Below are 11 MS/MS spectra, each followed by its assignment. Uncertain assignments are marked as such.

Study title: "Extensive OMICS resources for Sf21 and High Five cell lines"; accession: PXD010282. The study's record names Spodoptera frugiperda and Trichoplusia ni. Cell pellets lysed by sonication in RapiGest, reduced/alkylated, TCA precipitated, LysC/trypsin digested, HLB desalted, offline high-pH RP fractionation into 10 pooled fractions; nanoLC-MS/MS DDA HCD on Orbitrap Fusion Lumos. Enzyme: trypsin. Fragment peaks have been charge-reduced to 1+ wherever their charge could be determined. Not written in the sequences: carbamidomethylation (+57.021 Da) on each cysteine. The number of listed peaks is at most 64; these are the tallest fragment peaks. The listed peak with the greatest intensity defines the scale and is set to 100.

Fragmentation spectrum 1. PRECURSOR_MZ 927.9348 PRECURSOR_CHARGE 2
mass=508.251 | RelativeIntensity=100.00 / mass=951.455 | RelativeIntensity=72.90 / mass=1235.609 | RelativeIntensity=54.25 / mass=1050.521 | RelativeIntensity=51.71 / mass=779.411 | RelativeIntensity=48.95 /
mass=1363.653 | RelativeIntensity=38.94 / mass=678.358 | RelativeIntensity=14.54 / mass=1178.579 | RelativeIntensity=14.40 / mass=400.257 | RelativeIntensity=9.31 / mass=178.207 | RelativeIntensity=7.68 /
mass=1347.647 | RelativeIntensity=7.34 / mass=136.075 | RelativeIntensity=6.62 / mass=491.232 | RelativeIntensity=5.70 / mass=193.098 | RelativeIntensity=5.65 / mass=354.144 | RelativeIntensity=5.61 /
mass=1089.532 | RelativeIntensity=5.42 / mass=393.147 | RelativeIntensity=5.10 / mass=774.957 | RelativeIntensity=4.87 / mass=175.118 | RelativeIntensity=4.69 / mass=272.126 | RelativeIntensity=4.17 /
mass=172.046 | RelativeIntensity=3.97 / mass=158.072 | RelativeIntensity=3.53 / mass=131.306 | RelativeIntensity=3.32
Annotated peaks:
mz,ion
136.08,Imm-Y
175.12,y1
272.13,b3
491.23,y4-NH3
508.25,y4
678.36,y6
779.41,y7
951.46,y9
1050.52,y10
1178.58,y11
1235.61,y12
1363.65,y13
ID: GDVGYQGQVGDTGIP[Oxidation]GYR (70%)
Precursor neutral mass: 1853.855 Da

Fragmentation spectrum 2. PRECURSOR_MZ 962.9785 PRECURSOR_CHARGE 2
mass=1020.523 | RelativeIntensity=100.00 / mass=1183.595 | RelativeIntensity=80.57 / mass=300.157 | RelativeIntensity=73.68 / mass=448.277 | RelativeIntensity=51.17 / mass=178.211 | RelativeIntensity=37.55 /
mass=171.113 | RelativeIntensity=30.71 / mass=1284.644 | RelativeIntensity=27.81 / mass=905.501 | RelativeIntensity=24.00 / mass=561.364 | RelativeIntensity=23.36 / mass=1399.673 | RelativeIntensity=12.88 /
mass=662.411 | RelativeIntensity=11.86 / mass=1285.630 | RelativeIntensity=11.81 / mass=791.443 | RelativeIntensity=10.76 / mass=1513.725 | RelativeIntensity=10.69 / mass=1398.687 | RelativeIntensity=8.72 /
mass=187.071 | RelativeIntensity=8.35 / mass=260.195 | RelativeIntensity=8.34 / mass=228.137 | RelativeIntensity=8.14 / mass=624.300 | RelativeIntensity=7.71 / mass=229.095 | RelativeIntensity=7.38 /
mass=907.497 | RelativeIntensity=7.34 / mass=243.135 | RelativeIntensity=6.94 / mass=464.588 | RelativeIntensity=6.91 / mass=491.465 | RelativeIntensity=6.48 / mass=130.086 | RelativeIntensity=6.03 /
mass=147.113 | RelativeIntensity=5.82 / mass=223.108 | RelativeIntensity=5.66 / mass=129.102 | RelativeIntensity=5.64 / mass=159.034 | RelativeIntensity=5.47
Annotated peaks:
mz,ion
129.10,y1-H2O
130.09,y1-NH3
147.11,y1
171.11,b2
187.07,int GE
228.14,int LN
229.10,int NN
243.14,int EL
260.20,y2
300.16,b3
448.28,y4
561.36,y5
624.30,b6-NH3
662.41,y6
791.44,y7
905.50,y8
1020.52,y9
1183.60,y10
1284.64,y11
1398.69,y12
ID: LGELNNTYN[Deamidated]NETISTLK (95%)
Precursor mass error: -0.1 ppm | Intensity explained: 83% | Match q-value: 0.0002 | Precursor neutral mass: 1923.942 Da | Stretches of unproven order: L1-G2, L4-N5, S14-T15

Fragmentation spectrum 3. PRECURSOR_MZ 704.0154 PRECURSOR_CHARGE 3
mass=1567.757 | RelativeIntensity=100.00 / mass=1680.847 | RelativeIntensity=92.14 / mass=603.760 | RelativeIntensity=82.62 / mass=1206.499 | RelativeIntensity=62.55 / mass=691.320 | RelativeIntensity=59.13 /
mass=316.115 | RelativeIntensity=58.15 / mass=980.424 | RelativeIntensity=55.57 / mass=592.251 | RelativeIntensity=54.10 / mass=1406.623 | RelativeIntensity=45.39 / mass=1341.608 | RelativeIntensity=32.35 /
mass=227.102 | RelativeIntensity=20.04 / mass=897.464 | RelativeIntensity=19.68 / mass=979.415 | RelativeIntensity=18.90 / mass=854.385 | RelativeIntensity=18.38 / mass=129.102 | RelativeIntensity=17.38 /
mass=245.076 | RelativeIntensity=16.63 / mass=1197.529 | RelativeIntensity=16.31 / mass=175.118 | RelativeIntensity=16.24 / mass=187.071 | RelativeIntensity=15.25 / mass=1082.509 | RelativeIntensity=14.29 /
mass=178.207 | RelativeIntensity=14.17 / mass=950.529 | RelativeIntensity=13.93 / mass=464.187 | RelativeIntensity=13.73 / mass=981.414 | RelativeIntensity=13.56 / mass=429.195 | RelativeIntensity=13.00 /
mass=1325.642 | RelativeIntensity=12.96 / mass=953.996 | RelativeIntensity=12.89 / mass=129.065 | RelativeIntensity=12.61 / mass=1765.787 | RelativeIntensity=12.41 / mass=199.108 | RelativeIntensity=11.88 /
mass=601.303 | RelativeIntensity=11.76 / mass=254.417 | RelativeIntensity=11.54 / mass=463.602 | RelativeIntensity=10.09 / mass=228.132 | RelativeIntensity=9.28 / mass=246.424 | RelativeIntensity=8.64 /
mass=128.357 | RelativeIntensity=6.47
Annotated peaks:
mz,ion
175.12,y1
187.07,b2
228.13,int VQ
245.08,int DE
316.12,b3
429.20,b4
464.19,y3
592.25,y4
691.32,y5
854.39,y6
897.46,y15++
1082.51,y8
1197.53,y9
1325.64,y10
1567.76,y13
1680.85,y14
ID: ADELLGGKKDDLYVQCER selected as M+1 (99%)
Intensity explained: 53% | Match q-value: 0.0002 | Precursor neutral mass: 2109.024 Da (M+1 peak) | Stretches of unproven order: A1-D2, G6-K8, D11-L12, C16-E17

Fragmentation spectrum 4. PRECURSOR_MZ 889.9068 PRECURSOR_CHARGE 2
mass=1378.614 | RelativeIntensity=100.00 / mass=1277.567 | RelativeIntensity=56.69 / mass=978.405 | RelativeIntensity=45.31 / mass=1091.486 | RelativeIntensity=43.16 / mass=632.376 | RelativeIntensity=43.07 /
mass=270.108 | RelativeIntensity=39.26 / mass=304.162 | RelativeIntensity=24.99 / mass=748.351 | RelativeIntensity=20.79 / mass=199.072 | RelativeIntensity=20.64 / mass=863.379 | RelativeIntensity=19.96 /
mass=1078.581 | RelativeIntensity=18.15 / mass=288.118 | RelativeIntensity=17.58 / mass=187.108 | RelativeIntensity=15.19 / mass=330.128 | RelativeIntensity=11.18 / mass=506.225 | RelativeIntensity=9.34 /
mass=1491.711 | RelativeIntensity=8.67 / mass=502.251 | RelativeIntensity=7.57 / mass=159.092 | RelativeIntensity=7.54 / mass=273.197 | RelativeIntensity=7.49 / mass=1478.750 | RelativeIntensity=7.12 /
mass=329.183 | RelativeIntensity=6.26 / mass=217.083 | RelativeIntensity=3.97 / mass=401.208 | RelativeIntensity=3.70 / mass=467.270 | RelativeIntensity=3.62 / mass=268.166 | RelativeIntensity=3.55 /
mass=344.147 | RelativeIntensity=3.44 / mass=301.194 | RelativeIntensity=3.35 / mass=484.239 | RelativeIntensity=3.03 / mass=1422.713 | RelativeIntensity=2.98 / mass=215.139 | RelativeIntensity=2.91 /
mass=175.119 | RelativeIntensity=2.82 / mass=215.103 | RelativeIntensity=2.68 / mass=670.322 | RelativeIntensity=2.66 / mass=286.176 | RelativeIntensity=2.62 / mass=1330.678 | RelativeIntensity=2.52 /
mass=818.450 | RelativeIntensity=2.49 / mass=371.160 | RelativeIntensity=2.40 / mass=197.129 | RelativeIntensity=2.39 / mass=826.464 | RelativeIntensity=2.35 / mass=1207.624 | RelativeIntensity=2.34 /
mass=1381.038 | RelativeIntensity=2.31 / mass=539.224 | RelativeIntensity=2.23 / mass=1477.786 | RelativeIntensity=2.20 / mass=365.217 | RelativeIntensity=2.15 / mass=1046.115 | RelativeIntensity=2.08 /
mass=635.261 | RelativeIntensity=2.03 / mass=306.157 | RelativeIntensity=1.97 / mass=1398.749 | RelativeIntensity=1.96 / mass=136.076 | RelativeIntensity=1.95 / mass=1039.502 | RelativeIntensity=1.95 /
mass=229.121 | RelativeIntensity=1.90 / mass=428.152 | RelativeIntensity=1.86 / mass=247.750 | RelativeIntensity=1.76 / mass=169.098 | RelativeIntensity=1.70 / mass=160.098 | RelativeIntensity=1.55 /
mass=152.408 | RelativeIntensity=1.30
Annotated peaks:
mz,ion
159.09,Imm-W
175.12,y1
197.13,int IT-H2O
199.07,b2-H2O
215.14,int IT
217.08,b2
268.17,int TAI-H2O
270.11,b3-H2O
286.18,int TAI
288.12,b3
304.16,y2
344.15,int LN[Deamidated]D
401.21,b4
484.24,b5-H2O
502.25,b5
506.23,y4
635.26,y5
670.32,b6-H2O
748.35,y6
863.38,y7
978.41,y8
1091.49,y9
1277.57,y10
1378.61,y11
1491.71,y12
ID: DTAITWLN[Deamidated]DLESDER (99%)
Precursor mass error: -0.9 ppm | Intensity explained: 74% | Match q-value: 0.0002 | Precursor neutral mass: 1777.799 Da | Stretches of unproven order: D1-T2, S12-D13

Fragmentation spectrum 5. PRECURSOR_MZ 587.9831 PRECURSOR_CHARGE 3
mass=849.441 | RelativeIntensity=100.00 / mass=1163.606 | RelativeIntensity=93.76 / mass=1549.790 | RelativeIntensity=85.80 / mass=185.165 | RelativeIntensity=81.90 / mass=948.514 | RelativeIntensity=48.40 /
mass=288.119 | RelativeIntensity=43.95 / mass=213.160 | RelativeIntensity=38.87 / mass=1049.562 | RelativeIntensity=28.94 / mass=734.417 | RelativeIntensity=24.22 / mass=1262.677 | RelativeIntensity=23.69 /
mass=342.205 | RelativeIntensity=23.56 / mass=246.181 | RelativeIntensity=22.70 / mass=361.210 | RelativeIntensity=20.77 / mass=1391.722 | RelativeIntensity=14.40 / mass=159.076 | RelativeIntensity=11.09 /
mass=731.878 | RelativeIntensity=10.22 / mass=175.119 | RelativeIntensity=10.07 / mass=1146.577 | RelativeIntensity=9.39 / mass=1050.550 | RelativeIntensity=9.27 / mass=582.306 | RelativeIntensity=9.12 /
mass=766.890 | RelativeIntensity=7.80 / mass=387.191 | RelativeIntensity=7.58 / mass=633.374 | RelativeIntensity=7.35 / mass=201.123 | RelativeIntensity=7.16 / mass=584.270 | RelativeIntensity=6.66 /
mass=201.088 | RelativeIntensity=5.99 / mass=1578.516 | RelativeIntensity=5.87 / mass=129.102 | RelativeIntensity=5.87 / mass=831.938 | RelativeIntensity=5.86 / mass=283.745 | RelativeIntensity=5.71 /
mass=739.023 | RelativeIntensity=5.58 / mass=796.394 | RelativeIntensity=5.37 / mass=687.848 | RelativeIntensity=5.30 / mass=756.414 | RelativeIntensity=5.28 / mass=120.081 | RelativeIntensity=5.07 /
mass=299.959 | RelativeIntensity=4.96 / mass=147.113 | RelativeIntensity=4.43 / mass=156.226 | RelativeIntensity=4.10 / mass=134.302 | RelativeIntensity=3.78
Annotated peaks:
mz,ion
159.08,int SA
175.12,y1
185.17,a2
201.09,int AE
201.12,int LS
213.16,b2
288.12,int SAE
387.19,int SAEV
582.31,y10++
633.37,y5
687.85,y12-NH3++
731.88,y13++
734.42,y6
766.89,y14-NH3++
831.94,y15++
849.44,y7
948.51,y8
1049.56,y9
1146.58,y10-NH3
1163.61,y10
1262.68,y11
1391.72,y12
1549.79,y14
ID: VLSAEVNTVDTTTQKR (99%)
Precursor mass error: +0.4 ppm | Intensity explained: 83% | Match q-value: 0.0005 | Precursor neutral mass: 1760.927 Da | Stretches of unproven order: T12-K15

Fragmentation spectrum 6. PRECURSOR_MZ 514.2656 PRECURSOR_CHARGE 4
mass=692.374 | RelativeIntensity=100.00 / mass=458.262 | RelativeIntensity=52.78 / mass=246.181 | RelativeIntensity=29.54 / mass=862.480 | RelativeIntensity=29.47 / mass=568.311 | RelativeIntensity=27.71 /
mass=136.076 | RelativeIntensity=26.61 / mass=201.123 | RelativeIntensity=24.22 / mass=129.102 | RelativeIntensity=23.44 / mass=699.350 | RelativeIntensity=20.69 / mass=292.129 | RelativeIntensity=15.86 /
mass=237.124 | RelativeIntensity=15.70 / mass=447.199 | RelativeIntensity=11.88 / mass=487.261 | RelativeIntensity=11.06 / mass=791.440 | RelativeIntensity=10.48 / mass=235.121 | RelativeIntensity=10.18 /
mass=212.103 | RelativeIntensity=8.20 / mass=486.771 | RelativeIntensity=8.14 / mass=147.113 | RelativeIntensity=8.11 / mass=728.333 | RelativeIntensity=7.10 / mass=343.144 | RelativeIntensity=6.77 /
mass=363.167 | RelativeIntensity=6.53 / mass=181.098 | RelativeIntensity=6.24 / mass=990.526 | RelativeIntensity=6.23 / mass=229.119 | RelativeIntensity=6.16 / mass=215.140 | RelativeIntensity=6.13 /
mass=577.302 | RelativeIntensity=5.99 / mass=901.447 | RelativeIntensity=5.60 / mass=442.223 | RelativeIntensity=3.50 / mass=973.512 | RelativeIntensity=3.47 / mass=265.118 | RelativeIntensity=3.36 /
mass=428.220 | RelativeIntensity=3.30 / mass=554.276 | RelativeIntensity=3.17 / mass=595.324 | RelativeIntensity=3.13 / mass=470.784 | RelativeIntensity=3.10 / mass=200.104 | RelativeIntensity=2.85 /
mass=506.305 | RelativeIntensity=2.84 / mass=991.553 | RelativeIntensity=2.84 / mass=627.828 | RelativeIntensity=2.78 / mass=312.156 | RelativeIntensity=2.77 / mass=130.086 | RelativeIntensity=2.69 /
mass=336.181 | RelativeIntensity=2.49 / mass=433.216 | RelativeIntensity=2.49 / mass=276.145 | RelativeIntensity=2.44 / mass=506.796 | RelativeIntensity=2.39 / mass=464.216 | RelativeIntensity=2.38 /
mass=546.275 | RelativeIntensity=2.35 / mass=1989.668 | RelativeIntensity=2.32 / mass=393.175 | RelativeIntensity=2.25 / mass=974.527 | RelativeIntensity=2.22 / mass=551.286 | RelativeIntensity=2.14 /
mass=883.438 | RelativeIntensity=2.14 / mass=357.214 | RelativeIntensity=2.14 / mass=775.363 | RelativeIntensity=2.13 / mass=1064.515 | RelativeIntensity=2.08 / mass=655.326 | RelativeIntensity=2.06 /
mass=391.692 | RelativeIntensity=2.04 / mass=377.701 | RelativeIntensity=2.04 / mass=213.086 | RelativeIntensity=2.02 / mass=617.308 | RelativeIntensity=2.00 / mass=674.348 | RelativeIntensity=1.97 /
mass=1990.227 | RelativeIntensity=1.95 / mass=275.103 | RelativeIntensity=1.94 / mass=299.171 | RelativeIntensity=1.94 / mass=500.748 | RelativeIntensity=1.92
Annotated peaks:
mz,ion
129.10,y1-H2O
130.09,y1-NH3
136.08,Imm-Y
147.11,y1
200.10,int QA
201.12,a2
212.10,int PN
213.09,int PD
229.12,b2
235.12,int PH
237.12,int TY-CO
246.18,y2
265.12,int TY
276.15,b5-NH3++
292.13,int YQ
299.17,int QAV
312.16,int PDV
343.14,int PNM
357.21,b3
363.17,int YQA
393.18,int TYQ
442.22,b8-H2O++
447.20,int PHPD
458.26,y4
464.22,int TYQA
486.77,y9-H2O++
487.26,y9-NH3++
551.29,b5-NH3
568.31,b5
577.30,y10++
595.32,y5
627.83,y11++
692.37,y6
699.35,b6
791.44,y7
862.48,y8
883.44,b8-H2O
901.45,b8
973.51,y9-NH3
1064.52,b9
ID: DLKPNMTTYQAVPHPDVK (99%)
Precursor mass error: +1.5 ppm | Intensity explained: 87% | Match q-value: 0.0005 | Precursor neutral mass: 2053.033 Da | Stretches of unproven order: D1-L2, P4-N5, P15-D16

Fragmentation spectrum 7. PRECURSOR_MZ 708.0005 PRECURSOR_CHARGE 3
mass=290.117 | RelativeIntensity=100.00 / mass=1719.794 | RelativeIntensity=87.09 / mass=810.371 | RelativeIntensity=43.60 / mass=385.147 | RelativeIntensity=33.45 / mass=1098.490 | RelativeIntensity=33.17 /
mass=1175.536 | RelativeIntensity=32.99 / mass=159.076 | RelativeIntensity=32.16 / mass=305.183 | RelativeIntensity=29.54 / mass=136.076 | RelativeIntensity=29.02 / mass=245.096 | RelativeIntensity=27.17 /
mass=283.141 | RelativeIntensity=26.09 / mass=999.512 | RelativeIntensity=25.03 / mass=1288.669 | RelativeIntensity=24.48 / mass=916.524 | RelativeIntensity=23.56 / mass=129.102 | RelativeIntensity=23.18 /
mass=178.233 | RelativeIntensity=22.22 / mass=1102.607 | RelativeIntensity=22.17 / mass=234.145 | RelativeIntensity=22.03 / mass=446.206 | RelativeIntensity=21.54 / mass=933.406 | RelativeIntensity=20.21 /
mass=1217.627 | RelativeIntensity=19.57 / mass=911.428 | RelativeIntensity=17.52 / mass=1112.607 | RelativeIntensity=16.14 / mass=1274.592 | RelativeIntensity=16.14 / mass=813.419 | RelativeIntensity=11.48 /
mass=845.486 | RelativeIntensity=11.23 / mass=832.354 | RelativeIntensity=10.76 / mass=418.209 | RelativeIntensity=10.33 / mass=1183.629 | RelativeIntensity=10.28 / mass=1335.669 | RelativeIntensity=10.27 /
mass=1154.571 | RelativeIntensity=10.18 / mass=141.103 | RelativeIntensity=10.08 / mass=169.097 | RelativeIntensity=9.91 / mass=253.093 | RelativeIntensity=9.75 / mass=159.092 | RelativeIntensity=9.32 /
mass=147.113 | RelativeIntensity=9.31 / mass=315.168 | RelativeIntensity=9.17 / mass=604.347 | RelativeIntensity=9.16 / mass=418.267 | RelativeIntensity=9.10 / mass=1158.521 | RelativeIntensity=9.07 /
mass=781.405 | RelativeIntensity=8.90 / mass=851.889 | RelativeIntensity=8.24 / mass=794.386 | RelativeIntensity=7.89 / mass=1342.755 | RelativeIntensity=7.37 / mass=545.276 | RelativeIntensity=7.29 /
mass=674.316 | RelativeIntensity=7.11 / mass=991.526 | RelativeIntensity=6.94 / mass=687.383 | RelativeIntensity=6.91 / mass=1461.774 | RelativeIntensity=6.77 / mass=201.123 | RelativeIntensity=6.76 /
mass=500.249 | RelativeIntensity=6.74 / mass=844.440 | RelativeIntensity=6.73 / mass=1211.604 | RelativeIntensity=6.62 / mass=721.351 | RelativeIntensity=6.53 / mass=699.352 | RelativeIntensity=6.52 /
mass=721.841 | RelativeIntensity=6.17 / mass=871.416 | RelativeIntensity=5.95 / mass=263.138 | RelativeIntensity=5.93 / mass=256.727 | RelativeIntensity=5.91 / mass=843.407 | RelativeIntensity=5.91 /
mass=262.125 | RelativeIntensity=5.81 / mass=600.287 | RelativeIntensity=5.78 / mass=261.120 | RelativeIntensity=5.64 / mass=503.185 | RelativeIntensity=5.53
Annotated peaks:
mz,ion
136.08,Imm-Y
141.10,int PA-CO
159.08,b2
169.10,int PA
253.09,int HD
262.13,a3
263.14,int YV
283.14,int PAN
290.12,b3
385.15,y3
446.21,int PANY
500.25,b5
674.32,y18+++
810.37,y7
851.89,y15-NH3++
911.43,y8
1098.49,b10
1158.52,y10-NH3
1175.54,y10
1274.59,y11
1719.79,y15
ID: TGMLPANYVELTPNTLHDN and a sodium ion in place of a proton (+21.982 Da), position not fixed by the fragments (90%)
Precursor neutral mass: 2120.980 Da

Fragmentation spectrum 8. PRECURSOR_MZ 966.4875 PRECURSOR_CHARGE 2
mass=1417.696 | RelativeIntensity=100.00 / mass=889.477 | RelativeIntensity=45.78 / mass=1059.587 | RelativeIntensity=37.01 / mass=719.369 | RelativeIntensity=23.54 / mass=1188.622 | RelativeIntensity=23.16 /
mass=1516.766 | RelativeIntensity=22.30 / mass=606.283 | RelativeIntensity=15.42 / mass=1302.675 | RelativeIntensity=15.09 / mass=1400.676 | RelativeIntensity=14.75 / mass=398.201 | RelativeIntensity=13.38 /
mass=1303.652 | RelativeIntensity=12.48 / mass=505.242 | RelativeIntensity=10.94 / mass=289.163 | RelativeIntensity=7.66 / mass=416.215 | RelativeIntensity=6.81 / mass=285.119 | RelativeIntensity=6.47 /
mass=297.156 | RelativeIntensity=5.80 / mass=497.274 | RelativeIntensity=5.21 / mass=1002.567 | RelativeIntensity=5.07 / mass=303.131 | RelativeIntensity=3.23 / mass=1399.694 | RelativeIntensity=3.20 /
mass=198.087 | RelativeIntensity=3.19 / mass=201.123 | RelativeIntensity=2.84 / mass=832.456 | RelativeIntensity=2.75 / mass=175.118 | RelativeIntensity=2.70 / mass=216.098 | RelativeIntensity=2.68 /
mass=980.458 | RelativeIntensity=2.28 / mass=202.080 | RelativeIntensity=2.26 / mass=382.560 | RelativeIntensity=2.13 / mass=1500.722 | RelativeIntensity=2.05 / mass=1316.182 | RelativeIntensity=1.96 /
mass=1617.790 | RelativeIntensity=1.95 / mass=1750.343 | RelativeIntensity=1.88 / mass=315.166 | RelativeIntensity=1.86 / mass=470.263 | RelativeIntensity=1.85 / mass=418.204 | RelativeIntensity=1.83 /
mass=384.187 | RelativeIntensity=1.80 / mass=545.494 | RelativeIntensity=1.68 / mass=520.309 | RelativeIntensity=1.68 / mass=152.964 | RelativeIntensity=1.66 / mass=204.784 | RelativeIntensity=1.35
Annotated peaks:
mz,ion
175.12,y1
198.09,int NT-H2O
201.12,b2
216.10,int NT
285.12,int SNT-H2O
289.16,y2
297.16,b3-H2O
303.13,int SNT
315.17,b3
398.20,b4-H2O
416.22,b4
418.20,y3
497.27,b5-H2O
505.24,y4
606.28,y5
719.37,y6
832.46,y7
889.48,y8
1002.57,y9
1059.59,y10
1188.62,y11
1303.65,y12
1399.69,y13-H2O
1400.68,y13-NH3
1417.70,y13
1516.77,y14
1617.79,y15
ID: LSNTVNN[Deamidated]EGIGILTSENR (65%) or LSNTVN[Deamidated]NEGIGILTSENR (35%)
Too few site-determining ions to place the modification firmly.
Precursor neutral mass: 1930.960 Da

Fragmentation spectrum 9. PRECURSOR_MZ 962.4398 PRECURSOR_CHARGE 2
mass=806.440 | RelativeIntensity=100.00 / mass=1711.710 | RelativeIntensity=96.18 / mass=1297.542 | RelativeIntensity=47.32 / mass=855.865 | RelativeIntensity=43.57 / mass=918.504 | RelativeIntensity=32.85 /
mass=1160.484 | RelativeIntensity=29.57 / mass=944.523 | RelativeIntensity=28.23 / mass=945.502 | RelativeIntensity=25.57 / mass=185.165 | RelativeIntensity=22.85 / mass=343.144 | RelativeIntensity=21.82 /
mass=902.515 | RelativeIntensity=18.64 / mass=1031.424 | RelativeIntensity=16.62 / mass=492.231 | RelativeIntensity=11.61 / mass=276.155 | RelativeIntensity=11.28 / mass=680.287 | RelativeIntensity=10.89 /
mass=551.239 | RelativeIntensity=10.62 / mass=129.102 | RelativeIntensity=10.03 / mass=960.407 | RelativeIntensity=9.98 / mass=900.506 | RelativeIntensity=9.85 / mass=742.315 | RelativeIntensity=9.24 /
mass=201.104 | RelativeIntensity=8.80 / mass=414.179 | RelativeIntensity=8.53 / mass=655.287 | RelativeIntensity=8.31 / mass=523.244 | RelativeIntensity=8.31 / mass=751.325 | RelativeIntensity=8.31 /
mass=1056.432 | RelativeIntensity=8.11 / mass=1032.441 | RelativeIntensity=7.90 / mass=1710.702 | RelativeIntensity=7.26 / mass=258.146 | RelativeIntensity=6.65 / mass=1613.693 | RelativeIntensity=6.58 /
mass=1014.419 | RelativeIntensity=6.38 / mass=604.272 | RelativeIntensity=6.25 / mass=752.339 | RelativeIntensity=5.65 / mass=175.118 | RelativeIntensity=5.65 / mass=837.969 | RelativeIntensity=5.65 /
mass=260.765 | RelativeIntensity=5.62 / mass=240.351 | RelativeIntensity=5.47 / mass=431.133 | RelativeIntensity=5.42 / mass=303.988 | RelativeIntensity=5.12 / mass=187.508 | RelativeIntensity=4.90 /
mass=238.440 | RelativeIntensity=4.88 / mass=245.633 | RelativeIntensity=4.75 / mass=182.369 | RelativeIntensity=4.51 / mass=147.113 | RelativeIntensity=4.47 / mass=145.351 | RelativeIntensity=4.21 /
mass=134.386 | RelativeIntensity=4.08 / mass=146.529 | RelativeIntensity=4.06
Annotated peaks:
mz,ion
129.10,y1-H2O
147.11,y1
185.17,a2
258.15,y2-H2O
276.16,y2
343.14,int PMN
414.18,int PMNA
492.23,y4
551.24,int PMNAH
655.29,y5
680.29,int PMNAHE
751.33,b14-NH3++
855.87,y15++
960.41,y8
1014.42,y9-NH3
1031.42,y9
1160.48,y10
1297.54,y11
1710.70,y15
1711.71,y15 13C
ID: LVPMNAHEASSMYSEEK selected as M+1 (99%)
Intensity explained: 54% | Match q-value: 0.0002 | Precursor neutral mass: 1922.865 Da (M+1 peak) | Stretches of unproven order: L1-V2, P3-A6, S10-M12, S14-E15

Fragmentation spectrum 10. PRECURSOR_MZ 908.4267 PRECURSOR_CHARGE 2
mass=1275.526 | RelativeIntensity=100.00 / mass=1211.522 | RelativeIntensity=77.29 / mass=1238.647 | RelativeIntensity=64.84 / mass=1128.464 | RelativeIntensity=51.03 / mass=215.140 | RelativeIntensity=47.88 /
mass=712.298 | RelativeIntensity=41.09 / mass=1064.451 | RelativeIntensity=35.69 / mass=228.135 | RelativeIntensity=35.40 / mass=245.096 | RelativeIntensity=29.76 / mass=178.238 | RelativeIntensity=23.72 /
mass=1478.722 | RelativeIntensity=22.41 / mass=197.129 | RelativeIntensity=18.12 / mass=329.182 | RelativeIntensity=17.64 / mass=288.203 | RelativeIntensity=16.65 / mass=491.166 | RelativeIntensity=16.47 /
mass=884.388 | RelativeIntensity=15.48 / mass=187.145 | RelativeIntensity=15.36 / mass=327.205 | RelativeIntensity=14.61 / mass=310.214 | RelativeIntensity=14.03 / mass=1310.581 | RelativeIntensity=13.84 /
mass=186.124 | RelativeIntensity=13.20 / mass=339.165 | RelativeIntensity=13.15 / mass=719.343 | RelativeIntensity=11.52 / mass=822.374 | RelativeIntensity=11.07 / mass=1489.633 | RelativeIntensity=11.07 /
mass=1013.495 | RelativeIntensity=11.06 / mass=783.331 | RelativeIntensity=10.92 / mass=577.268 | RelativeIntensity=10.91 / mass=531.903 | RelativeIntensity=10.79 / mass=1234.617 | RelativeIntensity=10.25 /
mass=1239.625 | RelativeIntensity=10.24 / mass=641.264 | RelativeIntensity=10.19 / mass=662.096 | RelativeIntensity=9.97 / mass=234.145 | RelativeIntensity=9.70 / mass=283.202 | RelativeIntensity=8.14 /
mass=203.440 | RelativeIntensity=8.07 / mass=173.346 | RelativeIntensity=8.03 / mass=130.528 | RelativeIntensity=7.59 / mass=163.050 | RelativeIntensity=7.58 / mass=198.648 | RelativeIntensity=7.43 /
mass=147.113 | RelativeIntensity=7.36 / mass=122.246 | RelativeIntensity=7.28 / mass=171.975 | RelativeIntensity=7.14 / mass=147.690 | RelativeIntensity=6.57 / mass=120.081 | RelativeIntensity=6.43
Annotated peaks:
mz,ion
120.08,Imm-F
147.11,y1
187.15,a2
197.13,b2-H2O
215.14,b2
310.21,b3-H2O
327.21,int LNV
329.18,int TLN
641.26,y4
712.30,y5
719.34,y6-CH4SO
783.33,y6
884.39,y7
1064.45,y9-CH4SO
1128.46,y9
1211.52,y10-CH4SO
1275.53,y10
ID: ITLNVFDETAAW[Dioxidation]M[Oxidation]EK (90%)
Precursor mass error: -0.5 ppm | Intensity explained: 55% | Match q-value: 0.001 | Precursor neutral mass: 1814.839 Da | Stretches of unproven order: I1-T2, L3-V5, D7-E8, W12-E14

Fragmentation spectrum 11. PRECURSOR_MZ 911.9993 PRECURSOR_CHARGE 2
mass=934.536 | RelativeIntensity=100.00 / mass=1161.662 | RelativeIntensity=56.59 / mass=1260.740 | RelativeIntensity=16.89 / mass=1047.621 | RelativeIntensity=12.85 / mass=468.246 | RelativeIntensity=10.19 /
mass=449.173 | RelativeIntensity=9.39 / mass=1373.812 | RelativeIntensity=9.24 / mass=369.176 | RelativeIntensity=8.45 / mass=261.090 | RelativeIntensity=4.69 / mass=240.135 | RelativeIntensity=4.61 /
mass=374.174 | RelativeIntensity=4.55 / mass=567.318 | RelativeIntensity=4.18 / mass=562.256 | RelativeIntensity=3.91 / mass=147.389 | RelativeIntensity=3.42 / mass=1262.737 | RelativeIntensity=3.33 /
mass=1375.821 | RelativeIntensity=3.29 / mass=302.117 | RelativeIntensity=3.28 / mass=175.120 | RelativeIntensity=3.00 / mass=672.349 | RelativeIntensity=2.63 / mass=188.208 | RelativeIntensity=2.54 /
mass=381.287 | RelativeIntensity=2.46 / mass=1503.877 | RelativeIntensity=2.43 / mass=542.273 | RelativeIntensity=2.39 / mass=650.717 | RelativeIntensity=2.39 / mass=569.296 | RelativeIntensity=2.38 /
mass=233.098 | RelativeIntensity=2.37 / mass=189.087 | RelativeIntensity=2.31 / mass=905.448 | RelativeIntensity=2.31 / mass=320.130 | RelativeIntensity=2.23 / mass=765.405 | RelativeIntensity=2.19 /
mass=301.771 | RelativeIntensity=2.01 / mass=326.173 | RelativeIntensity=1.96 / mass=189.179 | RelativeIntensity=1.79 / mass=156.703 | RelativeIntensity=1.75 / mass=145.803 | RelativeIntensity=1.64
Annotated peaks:
mz,ion
175.12,y1
189.09,b2
233.10,int TM
261.09,int ME
302.12,b3-H2O
320.13,b3
374.17,int MEL
449.17,b4
562.26,b5
934.54,y8
1047.62,y9
1161.66,y10
1260.74,y11
1373.81,y12
ID: STMELVNIPSIVSIYR selected as M+1 (90%)
Intensity explained: 77% | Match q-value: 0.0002 | Precursor neutral mass: 1821.984 Da (M+1 peak) | Stretches of unproven order: S1-T2, P9-Y15